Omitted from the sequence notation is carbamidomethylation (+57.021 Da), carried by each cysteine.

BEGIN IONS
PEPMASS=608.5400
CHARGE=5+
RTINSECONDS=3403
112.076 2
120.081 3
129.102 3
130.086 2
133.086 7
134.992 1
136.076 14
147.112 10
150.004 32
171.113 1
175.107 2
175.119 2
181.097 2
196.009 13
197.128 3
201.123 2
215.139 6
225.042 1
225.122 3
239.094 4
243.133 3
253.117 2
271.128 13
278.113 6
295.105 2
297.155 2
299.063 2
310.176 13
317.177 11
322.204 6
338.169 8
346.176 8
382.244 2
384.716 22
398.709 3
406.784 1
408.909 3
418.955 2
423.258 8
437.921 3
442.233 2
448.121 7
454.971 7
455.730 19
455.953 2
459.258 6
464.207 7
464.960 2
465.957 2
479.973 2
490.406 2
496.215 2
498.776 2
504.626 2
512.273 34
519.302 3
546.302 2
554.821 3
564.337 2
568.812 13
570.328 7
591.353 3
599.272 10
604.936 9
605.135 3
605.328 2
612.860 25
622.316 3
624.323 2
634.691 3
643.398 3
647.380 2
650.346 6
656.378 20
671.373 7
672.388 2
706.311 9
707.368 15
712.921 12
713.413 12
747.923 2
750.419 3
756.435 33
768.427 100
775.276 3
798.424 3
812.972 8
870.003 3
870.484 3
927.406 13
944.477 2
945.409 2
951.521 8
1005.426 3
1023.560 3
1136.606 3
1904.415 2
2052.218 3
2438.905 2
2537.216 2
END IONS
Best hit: RLIHNYNLIYNLSLSPQKIDQALRR
Confidence: very likely
PTMs: none; Elemental formula: C136H224N42O37; Calculated monoisotopic mass: 3037.6938 Da; Matched intensity: 24%; Bond coverage: 11 of 24; From protein: Uncharacterized protein C1orf87 (C1orf87, Q8N0U7); Residues: 503-527; Protein's organism: Homo sapiens; Precursor neutral mass: 3037.664 Da
Fragment annotation: imm(Y) at 136.076 | y1 at 175.119 | y5+++ at 215.139 | y5++ at 322.204 | y10+++ at 408.909 | y11+++ at 437.921 | y13+++ at 504.626 | y9++ at 564.337 | precursor-H2O^5 at 604.936 | precursor-NH3^5 at 605.135 | y10++ at 612.860 | y16+++ at 634.691 | y5 at 643.398 | y11-H2O++ at 647.380 | y11++ at 656.378 | y17+++ at 672.388 | y12++ at 712.921 | y13-NH3++ at 747.923 | y13++ at 756.435 | y14++ at 812.972 | y15++ at 870.003 | y16++ at 951.521

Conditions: Sample source (organism): Homo sapiens. Protease for the digest: trypsin. Fragmentation type: HCD.